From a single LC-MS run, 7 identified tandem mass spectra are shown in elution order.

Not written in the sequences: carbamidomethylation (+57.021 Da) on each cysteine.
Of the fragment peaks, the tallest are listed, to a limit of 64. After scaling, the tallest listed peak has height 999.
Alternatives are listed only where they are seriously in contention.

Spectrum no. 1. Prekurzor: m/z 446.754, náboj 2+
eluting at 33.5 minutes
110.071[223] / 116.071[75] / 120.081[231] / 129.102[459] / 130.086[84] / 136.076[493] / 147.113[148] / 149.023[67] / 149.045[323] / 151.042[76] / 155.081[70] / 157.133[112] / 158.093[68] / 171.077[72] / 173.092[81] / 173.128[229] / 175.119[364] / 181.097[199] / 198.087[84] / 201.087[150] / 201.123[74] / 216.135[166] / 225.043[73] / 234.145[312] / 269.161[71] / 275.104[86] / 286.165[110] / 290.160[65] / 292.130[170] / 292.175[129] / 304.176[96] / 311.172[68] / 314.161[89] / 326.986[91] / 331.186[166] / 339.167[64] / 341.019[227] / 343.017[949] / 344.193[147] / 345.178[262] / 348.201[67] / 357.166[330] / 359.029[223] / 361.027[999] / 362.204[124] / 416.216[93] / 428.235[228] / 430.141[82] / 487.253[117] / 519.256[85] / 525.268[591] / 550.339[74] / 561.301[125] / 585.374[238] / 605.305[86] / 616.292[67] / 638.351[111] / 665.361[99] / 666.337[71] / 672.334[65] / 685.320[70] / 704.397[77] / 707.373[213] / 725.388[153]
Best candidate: ARDYVLR 90%
Theoretical neutral mass: 891.4926 Da | Intensity explained: 10% | Source protein: Adenylosuccinate synthetase (purA, P9WHN3) | Precursor neutral mass: 891.493 Da
Peak identities:
ion	m/z
imm. Y	136.076
y1	175.119
y5	665.361
b5	605.305
y4	550.339
y1-NH3	158.093
Further peaks fit a co-eluting peptide: SKAEAESLYQSK, 3+, precursor 447.56. Ions: y1 147.113, b2 216.135, y2 234.145, y3 362.204, b4 416.216, b5 487.253, y4 525.268, b6 616.292, y5 638.351, y6 725.388

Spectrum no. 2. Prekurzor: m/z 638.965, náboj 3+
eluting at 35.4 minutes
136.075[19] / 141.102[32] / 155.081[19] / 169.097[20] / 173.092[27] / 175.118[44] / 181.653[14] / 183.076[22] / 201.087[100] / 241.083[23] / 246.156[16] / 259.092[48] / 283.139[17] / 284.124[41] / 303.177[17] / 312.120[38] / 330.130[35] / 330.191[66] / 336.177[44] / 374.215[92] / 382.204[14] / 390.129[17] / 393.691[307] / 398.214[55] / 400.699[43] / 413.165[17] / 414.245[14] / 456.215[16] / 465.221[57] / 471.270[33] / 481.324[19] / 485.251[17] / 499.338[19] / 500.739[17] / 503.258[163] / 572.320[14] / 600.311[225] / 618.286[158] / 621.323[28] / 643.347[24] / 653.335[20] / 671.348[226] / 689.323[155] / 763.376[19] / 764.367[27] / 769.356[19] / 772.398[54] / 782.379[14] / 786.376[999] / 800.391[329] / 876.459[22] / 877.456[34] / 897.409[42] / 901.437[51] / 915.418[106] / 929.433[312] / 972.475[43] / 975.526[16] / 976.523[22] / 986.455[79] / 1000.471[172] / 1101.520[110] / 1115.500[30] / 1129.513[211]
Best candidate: RVSAGEAEEAEPADEGAAR 99%
Theoretical neutral mass: 1913.8715 Da | Intensity explained: 90% | Source protein: Trigger factor (tig, P9WG55) | Precursor neutral mass: 1913.873 Da
Peak identities:
ion	m/z
y8	786.376
b8	800.391
b9	929.433
y8²⁺	393.691
b7	671.348
b6	600.311
b11	1129.513
b10	1000.471
y5	503.258
y6	618.286
y7	689.323
a11	1101.520
y9	915.418
internal EA	201.087
y4	374.215
y10	986.455
b9²⁺	465.221
a8	772.398
a9	901.437
internal EE	259.092
b7²⁺	336.177
y1	175.118
b8²⁺	400.699
a10	972.475
y9-H2O	897.409
internal PAD	284.124
internal EAE-H2O	312.120
internal EAE	330.130
b5	471.270
internal PA-CO	141.102
y11	1115.500
internal EA-CO	173.092
internal EE-H2O	241.083
internal EA-H2O	183.076
b7-H2O	653.335
internal PA	169.097
y5-H2O	485.251
b10²⁺	500.739
internal EPAD	413.165
b9-H2O²⁺	456.215
y2	246.156
a6	572.320
b8-H2O	782.379
b4	414.245

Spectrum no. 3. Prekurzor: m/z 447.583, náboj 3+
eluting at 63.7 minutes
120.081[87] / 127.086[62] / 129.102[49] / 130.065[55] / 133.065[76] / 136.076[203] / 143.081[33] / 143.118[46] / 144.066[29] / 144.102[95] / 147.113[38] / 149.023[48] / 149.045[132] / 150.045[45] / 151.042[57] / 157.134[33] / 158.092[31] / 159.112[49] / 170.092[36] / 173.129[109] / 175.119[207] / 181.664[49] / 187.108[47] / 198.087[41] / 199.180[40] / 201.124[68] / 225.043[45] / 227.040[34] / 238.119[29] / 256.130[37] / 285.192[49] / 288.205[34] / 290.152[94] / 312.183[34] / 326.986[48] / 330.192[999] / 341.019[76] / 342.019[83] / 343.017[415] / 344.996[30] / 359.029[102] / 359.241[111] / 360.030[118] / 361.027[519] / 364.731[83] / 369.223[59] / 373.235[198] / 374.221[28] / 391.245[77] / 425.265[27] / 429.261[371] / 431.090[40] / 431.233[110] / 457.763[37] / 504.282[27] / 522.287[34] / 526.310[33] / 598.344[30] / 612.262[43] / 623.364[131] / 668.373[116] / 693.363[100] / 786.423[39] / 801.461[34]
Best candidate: VSPGTLYPTLHR 90%
Theoretical neutral mass: 1339.7248 Da | Intensity explained: 13% | Source protein: Transcriptional regulator Rv3488 (Rv3488, I6X7F9) | Precursor neutral mass: 1339.727 Da
Peak identities:
ion	m/z
y1	175.119
imm. Y	136.076
y5	623.364
a2	159.112
b2	187.108
y6	786.423
y2	312.183
y4	526.310
y1-NH3	158.092
y3	425.265

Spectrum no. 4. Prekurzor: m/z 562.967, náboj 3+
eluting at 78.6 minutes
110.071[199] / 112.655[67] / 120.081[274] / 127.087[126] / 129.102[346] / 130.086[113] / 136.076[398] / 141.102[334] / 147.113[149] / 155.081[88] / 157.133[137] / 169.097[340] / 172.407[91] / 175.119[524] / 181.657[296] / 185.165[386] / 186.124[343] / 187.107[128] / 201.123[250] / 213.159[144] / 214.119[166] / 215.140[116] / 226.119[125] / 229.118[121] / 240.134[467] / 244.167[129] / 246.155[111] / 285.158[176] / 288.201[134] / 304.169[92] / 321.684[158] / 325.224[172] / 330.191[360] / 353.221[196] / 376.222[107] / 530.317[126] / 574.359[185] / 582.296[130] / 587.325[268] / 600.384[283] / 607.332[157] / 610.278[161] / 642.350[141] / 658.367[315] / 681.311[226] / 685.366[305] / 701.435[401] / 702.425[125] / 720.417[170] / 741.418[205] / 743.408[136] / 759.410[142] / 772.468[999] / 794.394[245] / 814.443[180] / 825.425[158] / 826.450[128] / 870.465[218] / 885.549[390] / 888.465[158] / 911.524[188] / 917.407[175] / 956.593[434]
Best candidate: MATLVAASGAATPADAIR 90%
Theoretical neutral mass: 1685.8771 Da | Intensity explained: 13% | Source protein: Probable transcriptional regulatory protein (Rv0078, O53623) | Precursor neutral mass: 1685.879 Da
Peak identities:
ion	m/z
y1	175.119
b7	658.367
b6	587.325
y8	814.443
y6²⁺	321.684
y6	642.350
y7	743.408
y2	288.201

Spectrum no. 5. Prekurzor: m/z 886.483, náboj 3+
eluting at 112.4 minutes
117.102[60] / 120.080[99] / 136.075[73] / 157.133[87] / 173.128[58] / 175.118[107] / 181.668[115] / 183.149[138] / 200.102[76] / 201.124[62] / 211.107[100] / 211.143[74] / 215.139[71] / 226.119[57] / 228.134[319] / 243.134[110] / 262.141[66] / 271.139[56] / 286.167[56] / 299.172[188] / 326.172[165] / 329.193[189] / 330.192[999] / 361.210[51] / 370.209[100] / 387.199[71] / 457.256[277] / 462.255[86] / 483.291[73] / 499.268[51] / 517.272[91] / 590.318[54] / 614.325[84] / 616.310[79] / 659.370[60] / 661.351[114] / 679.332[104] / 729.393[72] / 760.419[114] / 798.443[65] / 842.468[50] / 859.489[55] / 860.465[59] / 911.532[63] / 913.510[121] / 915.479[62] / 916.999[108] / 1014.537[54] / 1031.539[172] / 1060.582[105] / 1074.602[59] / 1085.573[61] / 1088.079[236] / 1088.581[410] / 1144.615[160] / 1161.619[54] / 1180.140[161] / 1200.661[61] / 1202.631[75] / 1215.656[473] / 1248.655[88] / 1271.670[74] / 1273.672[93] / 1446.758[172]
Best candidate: VQAAIINDLAERYPMIVVAQTVDK 99%
Theoretical neutral mass: 2656.4258 Da | Intensity explained: 43% | Source protein: DNA-directed RNA polymerase subunit beta' (rpoC, P9WGY7) | Precursor neutral mass: 2656.427 Da
Peak identities:
ion	m/z
y22²⁺	1215.656
y19²⁺ M+1	1088.581
b2	228.134
y19²⁺	1088.079
b3	299.172
y18²⁺	1031.539
y21²⁺	1180.140
y20²⁺	1144.615
y6	661.351
y7	760.419
y16²⁺	916.999
b4	370.209
b2-NH3	211.107
y4	462.255
b5	483.291
imm. Y	136.075
b13²⁺	729.393
y2	262.141
y11	1200.661
y15²⁺	860.465
internal QAA	271.139
y8	859.489
y5	590.318
y3	361.210
y8-NH3	842.468

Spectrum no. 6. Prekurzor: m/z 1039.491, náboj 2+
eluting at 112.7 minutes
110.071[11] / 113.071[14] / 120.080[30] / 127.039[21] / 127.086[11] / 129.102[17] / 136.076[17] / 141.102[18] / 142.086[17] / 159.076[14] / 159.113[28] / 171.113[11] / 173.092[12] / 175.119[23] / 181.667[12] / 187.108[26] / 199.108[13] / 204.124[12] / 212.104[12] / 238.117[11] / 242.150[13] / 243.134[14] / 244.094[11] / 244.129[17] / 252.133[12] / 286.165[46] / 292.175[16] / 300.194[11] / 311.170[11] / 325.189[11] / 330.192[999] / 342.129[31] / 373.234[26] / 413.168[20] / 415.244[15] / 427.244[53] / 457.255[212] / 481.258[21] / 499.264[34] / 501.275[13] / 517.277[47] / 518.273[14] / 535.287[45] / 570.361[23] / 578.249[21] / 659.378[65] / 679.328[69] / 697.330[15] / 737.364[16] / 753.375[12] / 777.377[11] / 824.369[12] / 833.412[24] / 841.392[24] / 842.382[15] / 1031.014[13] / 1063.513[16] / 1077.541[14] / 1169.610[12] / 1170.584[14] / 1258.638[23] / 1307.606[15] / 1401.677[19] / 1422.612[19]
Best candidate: SVIENIDDDIMRVPEDAF 90%
Theoretical neutral mass: 2076.9674 Da | Intensity explained: 9% | Source protein: Broad-specificity linear acyl-CoA dehydrogenase FadE5 (fadE15, O53158) | Precursor neutral mass: 2076.967 Da
Peak identities:
ion	m/z
imm. F	120.080
a2	159.113
b2	187.108
y7	833.412
y5	578.249
b12	1401.677
y12	1422.612
y11	1307.606
y9	1077.541
b7-H2O	753.375
b3	300.194

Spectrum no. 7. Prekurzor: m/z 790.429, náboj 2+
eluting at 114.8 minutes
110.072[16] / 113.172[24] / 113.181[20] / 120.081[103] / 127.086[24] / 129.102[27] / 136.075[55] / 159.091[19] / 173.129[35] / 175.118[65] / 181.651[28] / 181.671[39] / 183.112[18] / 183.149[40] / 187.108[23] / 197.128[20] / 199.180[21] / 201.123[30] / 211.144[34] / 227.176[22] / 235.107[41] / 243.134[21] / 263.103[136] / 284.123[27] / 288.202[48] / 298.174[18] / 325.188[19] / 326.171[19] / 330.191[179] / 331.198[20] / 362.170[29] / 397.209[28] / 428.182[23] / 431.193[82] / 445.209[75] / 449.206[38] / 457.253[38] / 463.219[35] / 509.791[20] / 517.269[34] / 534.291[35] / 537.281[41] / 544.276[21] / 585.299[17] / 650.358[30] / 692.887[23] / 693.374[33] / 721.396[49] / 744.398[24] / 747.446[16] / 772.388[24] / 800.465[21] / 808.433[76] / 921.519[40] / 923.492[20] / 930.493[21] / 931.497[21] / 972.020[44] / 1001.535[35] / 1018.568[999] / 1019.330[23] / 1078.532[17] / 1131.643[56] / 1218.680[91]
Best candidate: FDVSLPLSAISGFAR 99%
Theoretical neutral mass: 1578.8406 Da | Intensity explained: 65% | Source protein: Possible oxidoreductase (Rv0161, O07406) | Precursor neutral mass: 1578.843 Da
Peak identities:
ion	m/z
y10	1018.568
b2	263.103
imm. F	120.081
y12	1218.680
b4-H2O	431.193
y8	808.433
y1	175.118
y11	1131.643
y7	721.396
a2	235.107
y5	537.281
internal LP-CO	183.149
y9	921.519
b4	449.206
y10-NH3	1001.535
internal SL-CO	173.129
internal LP	211.144
y6	650.358
internal SL	201.123
b3	362.170
internal VS	187.108
b9 M+1	931.497
b9	930.493
b5-H2O	544.276
y10²⁺	509.791
internal SLP	298.174
internal SL-H2O	183.112

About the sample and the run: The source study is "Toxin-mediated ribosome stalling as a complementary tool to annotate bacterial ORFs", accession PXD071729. The material is from Mycobacterium tuberculosis H37Rv. Protease: trypsin. The data come from Orbitrap Eclipse.